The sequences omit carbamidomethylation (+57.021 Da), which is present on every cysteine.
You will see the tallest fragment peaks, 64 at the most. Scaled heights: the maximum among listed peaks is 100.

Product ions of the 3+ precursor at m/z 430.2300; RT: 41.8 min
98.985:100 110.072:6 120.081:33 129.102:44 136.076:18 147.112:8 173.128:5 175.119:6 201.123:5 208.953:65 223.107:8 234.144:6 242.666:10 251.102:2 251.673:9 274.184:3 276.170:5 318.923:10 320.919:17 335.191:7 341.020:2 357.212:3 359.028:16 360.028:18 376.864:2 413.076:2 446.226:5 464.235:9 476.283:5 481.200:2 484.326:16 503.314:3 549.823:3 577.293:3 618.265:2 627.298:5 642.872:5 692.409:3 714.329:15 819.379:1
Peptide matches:
1. FKTVVSYETSK, 99%
Chemical formula: C59H93N13O19 | Bond coverage: 8 of 10 | Organism: Caenorhabditis elegans
Peak annotations: 120.081 = immonium F, 129.102 = y1-H2O, 136.076 = immonium Y, 147.112 = y1, 234.144 = y2, 276.170 = b2, 335.191 = y3, 446.226 = y4-H2O, 464.235 = y4, 476.283 = b4, 627.298 = y5, 714.329 = y6

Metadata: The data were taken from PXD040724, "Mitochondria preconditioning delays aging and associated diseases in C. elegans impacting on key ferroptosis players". Species: Caenorhabditis elegans. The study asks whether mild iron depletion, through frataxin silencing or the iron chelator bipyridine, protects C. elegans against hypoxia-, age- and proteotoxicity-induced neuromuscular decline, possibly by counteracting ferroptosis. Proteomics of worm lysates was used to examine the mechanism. The sample: material: whole worms; extract: tryptic digest of worm lysate. Peptides were generated by digestion with trypsin. The peptides were measured on Q Exactive.